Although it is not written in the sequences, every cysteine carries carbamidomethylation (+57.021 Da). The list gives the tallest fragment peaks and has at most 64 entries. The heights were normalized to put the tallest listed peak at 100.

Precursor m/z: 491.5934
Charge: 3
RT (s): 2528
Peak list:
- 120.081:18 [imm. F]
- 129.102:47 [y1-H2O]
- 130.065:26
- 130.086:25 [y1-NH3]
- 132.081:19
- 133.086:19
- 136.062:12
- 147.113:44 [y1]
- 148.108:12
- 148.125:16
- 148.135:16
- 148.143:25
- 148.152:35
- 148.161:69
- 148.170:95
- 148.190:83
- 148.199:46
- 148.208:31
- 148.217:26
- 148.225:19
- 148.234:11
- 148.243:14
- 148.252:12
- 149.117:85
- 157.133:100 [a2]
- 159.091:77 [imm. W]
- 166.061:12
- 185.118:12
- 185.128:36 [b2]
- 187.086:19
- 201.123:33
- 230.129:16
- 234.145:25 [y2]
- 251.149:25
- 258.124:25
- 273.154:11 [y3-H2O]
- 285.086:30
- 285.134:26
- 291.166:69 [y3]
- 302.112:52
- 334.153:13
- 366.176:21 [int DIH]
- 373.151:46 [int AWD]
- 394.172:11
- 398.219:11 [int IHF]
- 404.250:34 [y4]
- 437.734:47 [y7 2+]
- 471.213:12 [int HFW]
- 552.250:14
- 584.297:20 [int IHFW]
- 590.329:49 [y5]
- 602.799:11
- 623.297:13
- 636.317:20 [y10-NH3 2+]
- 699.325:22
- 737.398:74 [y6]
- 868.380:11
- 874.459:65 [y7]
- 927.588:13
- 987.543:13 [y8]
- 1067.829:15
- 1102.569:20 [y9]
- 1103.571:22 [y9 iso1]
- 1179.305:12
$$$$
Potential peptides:
* LAWDIHFWLGSK	confident
Modified residues: none | Calculated mass: 1471.7612 Da | Mass error: -1.9 ppm | Intensity explained: 46% | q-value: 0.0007 | Measured neutral mass: 1471.758 Da | Residues whose order the peaks leave open: L1-A2

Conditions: Protein cleavage by trypsin. Note that the instrument was Orbitrap Fusion.